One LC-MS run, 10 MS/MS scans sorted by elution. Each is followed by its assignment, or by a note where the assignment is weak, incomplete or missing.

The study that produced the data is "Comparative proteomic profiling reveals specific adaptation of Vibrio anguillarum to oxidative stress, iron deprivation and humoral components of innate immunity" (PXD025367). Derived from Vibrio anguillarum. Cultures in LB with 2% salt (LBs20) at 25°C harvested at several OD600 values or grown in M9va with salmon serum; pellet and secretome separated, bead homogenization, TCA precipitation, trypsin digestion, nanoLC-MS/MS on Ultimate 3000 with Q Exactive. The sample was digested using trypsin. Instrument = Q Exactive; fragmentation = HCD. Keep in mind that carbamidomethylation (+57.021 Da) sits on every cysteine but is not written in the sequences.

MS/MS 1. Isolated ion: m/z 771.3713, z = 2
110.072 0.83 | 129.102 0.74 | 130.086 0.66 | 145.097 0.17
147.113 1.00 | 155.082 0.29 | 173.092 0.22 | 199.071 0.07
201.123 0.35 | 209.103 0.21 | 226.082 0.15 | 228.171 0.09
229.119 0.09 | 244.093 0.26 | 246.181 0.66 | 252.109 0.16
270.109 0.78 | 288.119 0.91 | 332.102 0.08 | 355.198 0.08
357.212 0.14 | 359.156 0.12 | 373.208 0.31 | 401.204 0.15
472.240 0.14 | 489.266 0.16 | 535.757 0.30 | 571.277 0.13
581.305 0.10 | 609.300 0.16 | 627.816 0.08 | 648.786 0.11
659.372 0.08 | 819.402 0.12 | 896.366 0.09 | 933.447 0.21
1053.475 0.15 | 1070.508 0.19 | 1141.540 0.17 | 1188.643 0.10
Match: ATDIAHNCGLNEVK
Match confidence: confident
Mods: only the fixed ones; Elemental formula: C63H104N20O23S; Theoretical neutral mass: 1540.7304 Da; Taxon: Vibrio anguillarum; Order not shown by the fragments: A1-T2, G9-L10, N11-E12
Matched peaks:
| m/z | ion |
|---|---|
| 110.07 | imm H |
| 129.10 | y1-H2O |
| 130.09 | y1-NH3 |
| 145.10 | a2 |
| 147.11 | y1 |
| 155.08 | b2-H2O |
| 173.09 | b2 |
| 201.12 | internal DI-CO |
| 209.10 | internal AH |
| 226.08 | internal NE-H2O |
| 228.17 | y2-H2O |
| 229.12 | internal DI |
| 244.09 | internal NE |
| 246.18 | y2 |
| 252.11 | internal HN |
| 270.11 | b3-H2O |
| 288.12 | b3 |
| 332.10 | internal NCG |
| 357.21 | y3-H2O |
| 373.21 | a4 |
| 401.20 | b4 |
| 472.24 | b5 |
| 489.27 | y4 |
| 535.76 | y9++ |
| 571.28 | y10++ |
| 581.31 | a6 |
| 609.30 | b6 |
| 627.82 | y11++ |
| 648.79 | b12++ |
| 659.37 | y6 |
| 819.40 | y7 |
| 933.45 | y8 |
| 1053.48 | b10 |
| 1070.51 | y9 |
| 1141.54 | y10 |

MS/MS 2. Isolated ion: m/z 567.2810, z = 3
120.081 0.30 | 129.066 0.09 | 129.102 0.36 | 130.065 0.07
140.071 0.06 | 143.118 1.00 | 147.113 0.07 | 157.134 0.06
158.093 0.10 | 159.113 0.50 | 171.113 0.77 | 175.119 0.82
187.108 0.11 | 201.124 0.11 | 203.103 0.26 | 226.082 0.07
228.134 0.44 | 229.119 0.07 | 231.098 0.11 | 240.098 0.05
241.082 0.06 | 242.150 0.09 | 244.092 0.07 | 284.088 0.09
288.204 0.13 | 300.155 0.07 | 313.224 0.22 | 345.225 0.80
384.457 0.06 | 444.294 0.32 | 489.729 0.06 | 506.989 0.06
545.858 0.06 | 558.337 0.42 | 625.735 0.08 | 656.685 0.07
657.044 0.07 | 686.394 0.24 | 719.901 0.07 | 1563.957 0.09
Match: VAGLEGDNEEQNVGIR
Match confidence: confident
Mods: none; Elemental formula: C69H114N22O28; Theoretical neutral mass: 1698.8173 Da; Taxon: Vibrio anguillarum; Order not shown by the fragments: V1-A2, L4-E10
Matched peaks:
| m/z | ion |
|---|---|
| 129.07 | internal AG |
| 143.12 | a2 |
| 158.09 | y1-NH3 |
| 171.11 | b2 |
| 175.12 | y1 |
| 226.08 | internal NE-H2O |
| 228.13 | b3 |
| 242.15 | internal AGL |
| 244.09 | internal NE |
| 288.20 | y2 |
| 300.16 | internal GLE |
| 345.23 | y3 |
| 444.29 | y4 |
| 558.34 | y5 |
| 686.39 | y6 |

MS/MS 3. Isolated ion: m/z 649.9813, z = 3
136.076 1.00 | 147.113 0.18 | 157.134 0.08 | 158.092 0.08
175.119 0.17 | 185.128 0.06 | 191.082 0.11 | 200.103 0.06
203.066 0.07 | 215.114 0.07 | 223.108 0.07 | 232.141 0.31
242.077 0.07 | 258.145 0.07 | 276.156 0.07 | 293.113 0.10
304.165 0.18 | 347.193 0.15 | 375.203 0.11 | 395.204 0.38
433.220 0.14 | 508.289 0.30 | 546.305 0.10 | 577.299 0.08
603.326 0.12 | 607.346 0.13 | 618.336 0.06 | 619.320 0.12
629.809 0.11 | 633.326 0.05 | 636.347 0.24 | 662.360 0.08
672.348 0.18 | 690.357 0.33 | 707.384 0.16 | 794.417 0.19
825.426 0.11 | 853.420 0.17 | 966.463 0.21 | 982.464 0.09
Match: RFELGSYEGDSAQLYGR
Match confidence: confident
Mods: none; Elemental formula: C85H126N24O29; Theoretical neutral mass: 1946.9123 Da; Order not shown by the fragments: R1-E3, G9-D10
Matched peaks:
| m/z | ion |
|---|---|
| 136.08 | imm Y |
| 158.09 | y1-NH3 |
| 175.12 | y1 |
| 200.10 | internal AQ |
| 203.07 | internal DS |
| 215.11 | y2-NH3 |
| 232.14 | y2 |
| 258.15 | internal LGS |
| 293.11 | internal YE |
| 395.20 | y3 |
| 433.22 | b3 |
| 508.29 | y4 |
| 546.31 | b4 |
| 603.33 | b5 |
| 619.32 | y5-NH3 |
| 636.35 | y5 |
| 662.36 | a6 |
| 672.35 | b6-H2O |
| 690.36 | b6 |
| 707.38 | y6 |
| 794.42 | y7 |
| 825.43 | a7 |
| 853.42 | b7 |
| 966.46 | y9 |
| 982.46 | b8 |

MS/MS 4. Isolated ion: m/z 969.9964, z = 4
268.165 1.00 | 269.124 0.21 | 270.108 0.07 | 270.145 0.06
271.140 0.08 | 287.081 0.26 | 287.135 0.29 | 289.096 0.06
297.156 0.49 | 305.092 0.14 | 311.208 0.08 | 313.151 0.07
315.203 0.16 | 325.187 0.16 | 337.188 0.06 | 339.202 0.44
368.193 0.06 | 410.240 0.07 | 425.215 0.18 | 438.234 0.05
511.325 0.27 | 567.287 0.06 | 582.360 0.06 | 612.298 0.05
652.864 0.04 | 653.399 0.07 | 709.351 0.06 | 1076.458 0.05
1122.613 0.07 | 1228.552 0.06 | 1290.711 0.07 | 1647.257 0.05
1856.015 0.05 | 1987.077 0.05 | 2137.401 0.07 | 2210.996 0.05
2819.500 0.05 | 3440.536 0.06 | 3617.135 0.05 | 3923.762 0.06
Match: NTAPVQMAQMHYAAPAPAQQAAPVAAPAPTAEAAAPVAPK
Match confidence: tentative
Matched peaks:
| m/z | ion |
|---|---|
| 268.17 | internal APV |
| 269.12 | b3-H2O |
| 270.11 | b3-NH3 |
| 270.15 | internal TAP |
| 271.14 | internal QAA |
| 287.14 | b3 |
| 297.16 | internal PAQ |
| 315.20 | y3 |
| 325.19 | internal PVQ |
| 337.19 | internal APAP |
| 339.20 | internal AAPV |
| 368.19 | internal APAQ |
| 425.22 | internal PAQQ |
| 438.23 | internal PAPTA |
| 511.33 | y5 |
| 567.29 | internal PAQQAA |
| 582.36 | y6 |
| 653.40 | y7 |
| 1122.61 | y12 |
| 1290.71 | y14 |

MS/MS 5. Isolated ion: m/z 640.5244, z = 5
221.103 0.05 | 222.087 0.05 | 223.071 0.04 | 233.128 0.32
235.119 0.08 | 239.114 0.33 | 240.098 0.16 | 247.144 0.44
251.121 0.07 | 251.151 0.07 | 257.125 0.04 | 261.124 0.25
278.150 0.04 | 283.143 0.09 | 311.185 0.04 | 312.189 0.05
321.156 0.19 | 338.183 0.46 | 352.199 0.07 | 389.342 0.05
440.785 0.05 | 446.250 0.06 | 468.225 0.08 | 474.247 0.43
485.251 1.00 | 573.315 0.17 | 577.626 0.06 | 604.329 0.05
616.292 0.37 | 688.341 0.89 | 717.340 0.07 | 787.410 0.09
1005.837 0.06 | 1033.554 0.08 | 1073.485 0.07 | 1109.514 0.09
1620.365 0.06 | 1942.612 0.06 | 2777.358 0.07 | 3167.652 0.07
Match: GRPYVDVFVLTHPDKDHITGFSTMFYR
Match confidence: fairly confident
Mods: none; Elemental formula: C148H216N38O40S; Theoretical neutral mass: 3197.5757 Da; Order not shown by the fragments: G1-P3, F8-V9, L10-I18, T19-S22, Y26-R27
Matched peaks:
| m/z | ion |
|---|---|
| 221.10 | internal TH-H2O |
| 233.13 | internal PY-CO |
| 235.12 | internal HP |
| 239.11 | internal TH |
| 247.14 | internal VF |
| 251.15 | internal HI |
| 261.12 | internal PY |
| 311.19 | b3 |
| 321.16 | y2-NH3 |
| 338.18 | y2 |
| 352.20 | internal LTH |
| 446.25 | a4 |
| 468.23 | y3-NH3 |
| 474.25 | b4 |
| 485.25 | y3 |
| 573.32 | b5 |
| 616.29 | y4 |
| 688.34 | b6 |
| 717.34 | y5 |
| 787.41 | b7 |
| 1033.55 | b9 |
| 1109.51 | y9 |

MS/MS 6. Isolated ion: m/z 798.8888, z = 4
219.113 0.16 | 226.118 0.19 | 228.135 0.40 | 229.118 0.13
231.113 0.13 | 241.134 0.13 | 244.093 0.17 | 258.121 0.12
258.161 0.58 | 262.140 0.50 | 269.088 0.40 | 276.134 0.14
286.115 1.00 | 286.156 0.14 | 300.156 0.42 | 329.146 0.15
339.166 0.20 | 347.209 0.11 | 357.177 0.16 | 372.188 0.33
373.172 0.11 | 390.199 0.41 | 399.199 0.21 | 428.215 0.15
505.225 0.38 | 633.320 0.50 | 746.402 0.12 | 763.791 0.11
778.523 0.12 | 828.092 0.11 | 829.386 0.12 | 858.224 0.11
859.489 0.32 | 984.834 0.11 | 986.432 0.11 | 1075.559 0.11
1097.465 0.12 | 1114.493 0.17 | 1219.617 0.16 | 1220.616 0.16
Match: NGNIYTHEGQWVAEVGAFGSTDLLKDQDK
Match confidence: fairly confident
Mods: none; Elemental formula: C140H210N38O48; Theoretical neutral mass: 3191.5160 Da; Order not shown by the fragments: N1-N3, Y5-G9, W11-F18, G19-S20, T21-D22, D28-K29
Matched peaks:
| m/z | ion |
|---|---|
| 219.11 | internal AF |
| 228.14 | internal NI |
| 229.12 | internal EV |
| 244.09 | internal DQ |
| 258.12 | a3 |
| 258.16 | internal WV-CO |
| 262.14 | y2 |
| 269.09 | b3-NH3 |
| 276.13 | internal GAF |
| 286.12 | b3 |
| 286.16 | internal WV |
| 300.16 | internal VAE |
| 357.18 | internal AEVG |
| 372.19 | y3-H2O |
| 373.17 | y3-NH3 |
| 390.20 | y3 |
| 399.20 | b4 |
| 505.23 | y4 |
| 633.32 | y5 |
| 746.40 | y6 |
| 859.49 | y7 |
| 986.43 | b9 |
| 1075.56 | y9 |
| 1097.47 | b10-NH3 |
| 1114.49 | b10 |
| 1219.62 | y11 |
| 1220.62 | y11 isotope |

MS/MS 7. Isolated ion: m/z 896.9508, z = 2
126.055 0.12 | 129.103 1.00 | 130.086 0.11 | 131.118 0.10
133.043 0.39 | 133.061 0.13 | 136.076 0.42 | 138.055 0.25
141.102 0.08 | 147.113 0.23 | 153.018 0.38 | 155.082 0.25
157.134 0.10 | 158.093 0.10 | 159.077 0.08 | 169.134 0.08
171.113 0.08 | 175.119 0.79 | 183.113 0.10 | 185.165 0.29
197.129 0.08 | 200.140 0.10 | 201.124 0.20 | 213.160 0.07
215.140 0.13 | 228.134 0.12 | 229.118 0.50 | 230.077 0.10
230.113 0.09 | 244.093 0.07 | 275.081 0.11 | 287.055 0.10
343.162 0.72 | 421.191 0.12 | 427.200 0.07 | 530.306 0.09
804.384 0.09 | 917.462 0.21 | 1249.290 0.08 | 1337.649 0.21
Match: LDNLCFLINCNLQR
Match confidence: confident
Mods: only the fixed ones; Elemental formula: C76H125N23O23S2; Theoretical neutral mass: 1791.8760 Da; Taxon: Vibrio anguillarum; Order not shown by the fragments: L1-D2, C5-L7, N9-C10, N11-Q13
Matched peaks:
| m/z | ion |
|---|---|
| 133.04 | imm C(cam) |
| 158.09 | y1-NH3 |
| 175.12 | y1 |
| 201.12 | a2 |
| 229.12 | b2 |
| 343.16 | b3 |
| 421.19 | internal LCF |
| 530.31 | y4 |
| 804.38 | y6 |
| 917.46 | y7 |
| 1337.65 | y10 |

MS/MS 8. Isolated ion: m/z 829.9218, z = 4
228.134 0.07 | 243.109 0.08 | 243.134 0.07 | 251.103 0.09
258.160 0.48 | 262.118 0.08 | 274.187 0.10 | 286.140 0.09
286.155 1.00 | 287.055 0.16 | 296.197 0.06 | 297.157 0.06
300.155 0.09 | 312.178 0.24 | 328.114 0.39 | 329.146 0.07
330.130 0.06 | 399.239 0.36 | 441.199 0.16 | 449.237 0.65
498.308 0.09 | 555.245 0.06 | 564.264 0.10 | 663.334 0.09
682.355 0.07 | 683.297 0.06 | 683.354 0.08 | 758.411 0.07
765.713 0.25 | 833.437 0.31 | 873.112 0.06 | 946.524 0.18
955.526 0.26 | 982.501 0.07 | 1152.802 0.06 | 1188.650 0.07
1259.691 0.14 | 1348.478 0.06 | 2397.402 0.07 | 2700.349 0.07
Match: VWLVDYTDLAQAPDDINQAEILGIVDHHR
Match confidence: fairly confident
Mods: none; Elemental formula: C148H226N40O47; Theoretical neutral mass: 3315.6524 Da; Order not shown by the fragments: V1-W2, D5-Q18, E20-I21, G23-I24, H28-R29
Matched peaks:
| m/z | ion |
|---|---|
| 228.13 | internal IN |
| 243.11 | internal NQ |
| 243.13 | internal EI |
| 258.16 | a2 |
| 286.16 | b2 |
| 297.16 | internal QAP |
| 300.16 | internal DLA |
| 312.18 | y2 |
| 328.11 | internal PDD |
| 329.15 | internal QAE |
| 399.24 | b3 |
| 441.20 | internal PDDI |
| 449.24 | y3 |
| 498.31 | b4 |
| 555.25 | internal PDDIN |
| 564.26 | y4 |
| 663.33 | y5 |
| 683.30 | internal PDDINQ |
| 758.41 | y6-H2O |
| 833.44 | y7 |
| 946.52 | y8 |
| 1188.65 | y10 |
| 1259.69 | y11 |

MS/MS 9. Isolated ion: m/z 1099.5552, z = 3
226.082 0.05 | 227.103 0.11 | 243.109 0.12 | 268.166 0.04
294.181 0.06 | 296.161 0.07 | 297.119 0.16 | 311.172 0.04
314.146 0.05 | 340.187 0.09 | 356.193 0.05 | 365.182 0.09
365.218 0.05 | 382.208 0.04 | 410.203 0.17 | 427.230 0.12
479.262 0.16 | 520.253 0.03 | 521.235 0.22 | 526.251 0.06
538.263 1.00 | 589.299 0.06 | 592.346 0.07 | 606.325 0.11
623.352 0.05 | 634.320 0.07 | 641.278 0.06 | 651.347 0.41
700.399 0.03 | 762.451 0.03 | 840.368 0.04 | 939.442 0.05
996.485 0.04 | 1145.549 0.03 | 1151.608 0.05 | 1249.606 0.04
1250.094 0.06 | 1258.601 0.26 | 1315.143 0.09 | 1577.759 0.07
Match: QLANQILPELADDAQVSSHDSSTNGLINAFK
Match confidence: fairly confident
Mods: none; Elemental formula: C141H226N40O51; Theoretical neutral mass: 3295.6321 Da; Taxon: Vibrio anguillarum; Order not shown by the fragments: Q1-N4, Q5-I6, P8-E9, L10-V16, S17-D20, S21-N24, G25-L26, F30-K31
Matched peaks:
| m/z | ion |
|---|---|
| 227.10 | internal PE |
| 243.11 | internal NQ |
| 294.18 | y2 |
| 296.16 | b3-NH3 |
| 314.15 | internal ANQ |
| 340.19 | internal LPE |
| 356.19 | internal NQI |
| 365.22 | y3 |
| 410.20 | b4-NH3 |
| 427.23 | b4 |
| 479.26 | y4 |
| 526.25 | internal PELAD |
| 538.26 | b5-NH3 |
| 592.35 | y5 |
| 641.28 | internal PELADD |
| 651.35 | b6-NH3 |
| 762.45 | y7 |
| 1145.55 | y22++ |
| 1151.61 | y11 |
| 1249.61 | y12-NH3 |
| 1250.09 | y24-NH3++ |
| 1258.60 | y24++ |
| 1315.14 | y25++ |
| 1577.76 | y15 |

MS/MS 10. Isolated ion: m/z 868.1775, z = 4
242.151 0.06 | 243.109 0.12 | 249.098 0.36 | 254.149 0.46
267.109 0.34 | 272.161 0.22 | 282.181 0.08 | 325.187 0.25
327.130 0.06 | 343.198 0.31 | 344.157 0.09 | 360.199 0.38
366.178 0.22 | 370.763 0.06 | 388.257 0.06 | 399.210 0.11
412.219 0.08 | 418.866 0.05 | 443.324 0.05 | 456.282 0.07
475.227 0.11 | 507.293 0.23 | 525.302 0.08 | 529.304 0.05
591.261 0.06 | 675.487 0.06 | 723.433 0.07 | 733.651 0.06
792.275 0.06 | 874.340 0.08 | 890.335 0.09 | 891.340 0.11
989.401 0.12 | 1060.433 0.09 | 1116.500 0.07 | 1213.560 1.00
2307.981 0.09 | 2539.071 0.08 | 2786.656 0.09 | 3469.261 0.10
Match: EHVDYMDVATNQVVSIAASLIPFLEHDDANR
Match confidence: fairly confident
Mods: none; Elemental formula: C151H233N41O51S; Theoretical neutral mass: 3468.6620 Da; Taxon: Vibrio anguillarum; Order not shown by the fragments: E1-H2, D4-D7, T10-I21, F23-E25, H26-D27, A29-R31
Matched peaks:
| m/z | ion |
|---|---|
| 243.11 | y6+++ |
| 249.10 | b2-H2O |
| 254.15 | internal VAT-H2O |
| 267.11 | b2 |
| 272.16 | internal VAT |
| 343.20 | internal SIAA |
| 344.16 | internal TNQ |
| 360.20 | y3 |
| 366.18 | b3 |
| 475.23 | y4 |
| 890.34 | b7 |
| 989.40 | b8 |
| 1060.43 | b9 |
| 1116.50 | y9 |
| 1213.56 | y10 |